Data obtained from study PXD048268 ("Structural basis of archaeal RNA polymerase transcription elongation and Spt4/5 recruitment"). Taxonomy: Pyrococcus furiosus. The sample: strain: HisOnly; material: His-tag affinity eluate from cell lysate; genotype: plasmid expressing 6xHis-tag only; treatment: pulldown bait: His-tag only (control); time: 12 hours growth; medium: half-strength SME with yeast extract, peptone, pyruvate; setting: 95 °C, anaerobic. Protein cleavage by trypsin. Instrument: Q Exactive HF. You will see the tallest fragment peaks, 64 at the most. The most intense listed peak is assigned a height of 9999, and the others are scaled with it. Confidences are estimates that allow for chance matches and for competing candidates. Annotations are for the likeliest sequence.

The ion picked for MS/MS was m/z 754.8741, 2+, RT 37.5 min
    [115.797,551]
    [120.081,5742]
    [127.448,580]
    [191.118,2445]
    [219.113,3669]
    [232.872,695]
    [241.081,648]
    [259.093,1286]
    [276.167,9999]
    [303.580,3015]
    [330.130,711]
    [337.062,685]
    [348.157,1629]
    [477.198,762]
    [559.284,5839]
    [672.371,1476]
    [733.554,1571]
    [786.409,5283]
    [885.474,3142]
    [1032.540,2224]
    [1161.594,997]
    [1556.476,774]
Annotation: 276.167 -> y(2), 559.284 -> y(5), 672.371 -> y(6), 786.409 -> y(7), 885.474 -> y(8), 1032.540 -> y(9), 1161.594 -> y(10), 219.113 -> b(2), 348.157 -> b(3), 477.198 -> b(4), 191.118 -> a(2), 241.081 -> int EE-H2O, 259.093 -> int EE, 330.130 -> int AEE, 120.081 -> Imm-F
Potential peptides: {"FAEEFVNLPADTR": "99%"}
Mods: none
Chemical formula: C68H101N17O22
Monoisotopic mass: 1507.7307 Da
Backbone bonds with an ion: 8 of 12
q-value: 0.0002
Protein match: CRISPR system Cmr subunit Cmr2 (cmr2, Q8U1S6)
Protein's organism: Pyrococcus furiosus
Precursor neutral mass: 1507.734 Da